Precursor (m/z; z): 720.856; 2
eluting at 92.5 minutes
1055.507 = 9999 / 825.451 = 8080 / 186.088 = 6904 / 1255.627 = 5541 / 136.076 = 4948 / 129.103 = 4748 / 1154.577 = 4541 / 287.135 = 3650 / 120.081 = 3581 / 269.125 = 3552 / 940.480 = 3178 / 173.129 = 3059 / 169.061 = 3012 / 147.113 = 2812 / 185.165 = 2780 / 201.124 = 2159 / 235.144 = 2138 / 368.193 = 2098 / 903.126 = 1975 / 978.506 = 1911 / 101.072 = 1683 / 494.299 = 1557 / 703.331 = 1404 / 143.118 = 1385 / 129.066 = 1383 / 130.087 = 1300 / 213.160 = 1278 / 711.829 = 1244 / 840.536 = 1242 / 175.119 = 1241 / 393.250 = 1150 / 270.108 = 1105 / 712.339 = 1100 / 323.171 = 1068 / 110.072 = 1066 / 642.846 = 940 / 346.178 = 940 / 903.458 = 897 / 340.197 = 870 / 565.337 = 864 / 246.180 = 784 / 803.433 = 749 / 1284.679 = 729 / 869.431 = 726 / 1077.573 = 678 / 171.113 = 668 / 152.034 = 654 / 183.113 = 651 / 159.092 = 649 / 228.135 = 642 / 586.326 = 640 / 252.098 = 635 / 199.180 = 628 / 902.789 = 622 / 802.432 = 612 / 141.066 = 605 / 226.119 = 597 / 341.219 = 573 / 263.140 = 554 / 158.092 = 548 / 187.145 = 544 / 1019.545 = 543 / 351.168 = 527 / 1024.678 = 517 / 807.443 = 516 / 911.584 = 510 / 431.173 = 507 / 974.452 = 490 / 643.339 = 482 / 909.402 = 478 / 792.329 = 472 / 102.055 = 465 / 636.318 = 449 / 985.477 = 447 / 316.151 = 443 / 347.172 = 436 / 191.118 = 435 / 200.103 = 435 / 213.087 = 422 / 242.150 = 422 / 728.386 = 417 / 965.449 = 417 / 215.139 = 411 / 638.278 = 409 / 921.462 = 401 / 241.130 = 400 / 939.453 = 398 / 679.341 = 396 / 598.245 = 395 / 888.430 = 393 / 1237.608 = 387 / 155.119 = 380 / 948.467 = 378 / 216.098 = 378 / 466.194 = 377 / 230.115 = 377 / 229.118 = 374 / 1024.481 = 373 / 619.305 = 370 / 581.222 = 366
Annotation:
  147.113 y1
  246.180 y2
  393.250 y3
  494.299 y4
  565.337 y5
  825.451 y7
  940.480 y8
  1055.507 y9
  1154.577 y10
  1255.627 y11
  186.088 b2
  287.135 b3
  129.103 y1-H2O
  130.087 y1-NH3
  807.443 y7-H2O
  1237.608 y11-H2O
  619.305 y11-H2O 2+
  169.061 b2-NH3
  269.125 b3-H2O
  270.108 b3-NH3
  368.193 b4-H2O
  598.245 b6-H2O
  158.092 a2
  712.339 precursor-NH3 2+
  173.129 internal-TV-CO
  183.113 internal-TV-H2O
  201.124 internal-TV
  213.087 internal-DP
  230.115 internal-QT
  316.151 internal-TVD
  101.072 immonium Q
  120.081 immonium F
  136.076 immonium Y
Candidates, best first: {"GQTVDDPYATFVK": "99%"}
Mods: none; Calculated monoisotopic mass: 1439.6933 Da; Share of listed intensity explained: 64%; Protein match: Cofilin-1 (CFL1, P23528); Position in protein: 61-73; Order taken from the database: G1-Q2, P7-Y8

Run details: Derived from Homo sapiens. Sample details: material: glioblastoma cell line cells. The method of fragmentation was HCD.